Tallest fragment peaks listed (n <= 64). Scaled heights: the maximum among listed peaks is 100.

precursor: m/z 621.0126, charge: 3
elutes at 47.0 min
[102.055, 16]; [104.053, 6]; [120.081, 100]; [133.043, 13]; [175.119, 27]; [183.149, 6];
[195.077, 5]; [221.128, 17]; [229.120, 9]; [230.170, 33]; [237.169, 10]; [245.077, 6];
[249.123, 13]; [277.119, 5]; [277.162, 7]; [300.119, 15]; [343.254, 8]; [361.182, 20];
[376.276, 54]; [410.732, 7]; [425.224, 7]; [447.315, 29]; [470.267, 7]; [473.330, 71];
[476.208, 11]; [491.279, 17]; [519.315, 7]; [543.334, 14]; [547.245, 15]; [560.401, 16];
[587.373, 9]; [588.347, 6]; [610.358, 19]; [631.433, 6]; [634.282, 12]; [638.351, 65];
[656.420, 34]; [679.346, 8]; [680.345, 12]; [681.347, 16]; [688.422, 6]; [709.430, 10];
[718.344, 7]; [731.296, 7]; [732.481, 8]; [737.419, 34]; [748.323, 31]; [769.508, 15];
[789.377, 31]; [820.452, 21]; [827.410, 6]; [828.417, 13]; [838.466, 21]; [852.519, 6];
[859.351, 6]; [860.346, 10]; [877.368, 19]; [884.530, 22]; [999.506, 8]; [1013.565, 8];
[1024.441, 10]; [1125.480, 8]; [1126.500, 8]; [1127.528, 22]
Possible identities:
1) [+229.1629]-LEALLDEC[+57.0215]TNPK[+229.1629] (99%)
Mods: a TMT 6/10/11-plex tag on the N-terminus, carbamidomethylation on C8 and a TMT 6/10/11-plex tag on K12
Molecular formula: C75[13C]8H139N17[15N]2O26S
Precursor mass error: +4.9 ppm
Bond coverage: 10 of 11
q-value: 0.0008
Protein's organism: Rattus norvegicus
Observed mass: 1860.016 Da
Residues the ladder does not order: E2-A3
Explained peaks:
[102.055, 16] immonium E; [104.053, 6] ?; [120.081, 100] ?; [133.043, 13] immonium C(cam); [175.119, 27] ?; [183.149, 6] ?;
[195.077, 5] ?; [221.128, 17] ?; [229.120, 9] ?; [230.170, 33] intact tag; [237.169, 10] y2++; [245.077, 6] ?;
[249.123, 13] ?; [277.119, 5] ?; [277.162, 7] ?; [300.119, 15] ?; [343.254, 8] b1; [361.182, 20] ?;
[376.276, 54] y1; [410.732, 7] ?; [425.224, 7] ?; [447.315, 29] ?; [470.267, 7] ?; [473.330, 71] y2;
[476.208, 11] ?; [491.279, 17] ?; [519.315, 7] ?; [543.334, 14] b3; [547.245, 15] ?; [560.401, 16] ?;
[587.373, 9] y3; [588.347, 6] ?; [610.358, 19] ?; [631.433, 6] ?; [634.282, 12] ?; [638.351, 65] ?;
[656.420, 34] b4; [679.346, 8] ?; [680.345, 12] ?; [681.347, 16] ?; [688.422, 6] y4; [709.430, 10] ?;
[718.344, 7] ?; [731.296, 7] ?; [732.481, 8] ?; [737.419, 34] ?; [748.323, 31] ?; [769.508, 15] b5;
[789.377, 31] ?; [820.452, 21] ?; [827.410, 6] ?; [828.417, 13] ?; [838.466, 21] ?; [852.519, 6] ?;
[859.351, 6] ?; [860.346, 10] ?; [877.368, 19] ?; [884.530, 22] b6; [999.506, 8] ?; [1013.565, 8] b7;
[1024.441, 10] ?; [1125.480, 8] ?; [1126.500, 8] ?; [1127.528, 22] ?
Apparently also in the isolation window: [+229.1629]-GFGFVTFENSADADR, charge 3, m/z 621.30; its peaks: y1 = 175.119, y3 = 361.182, y4 = 476.208, y5 = 547.245, y6 = 634.282, b4 = 638.351, b5 = 737.419, y7 = 748.323, b6 = 838.466, y8 = 877.368, y9 = 1024.441, y10 = 1125.480

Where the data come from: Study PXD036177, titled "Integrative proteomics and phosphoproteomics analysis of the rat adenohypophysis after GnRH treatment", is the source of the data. The sample originates from Rattus norvegicus. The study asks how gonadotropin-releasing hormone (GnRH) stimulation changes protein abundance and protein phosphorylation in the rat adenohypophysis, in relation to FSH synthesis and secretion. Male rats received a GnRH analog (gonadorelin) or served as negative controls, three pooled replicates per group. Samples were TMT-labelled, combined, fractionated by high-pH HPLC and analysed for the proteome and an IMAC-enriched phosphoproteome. Conditions of this sample: material: adenohypophysis; multiplexed conditions: negative control and GnRH (gonadorelin) treated. Digested with trypsin. Instrument: Q Exactive HF (fragmentation by HCD).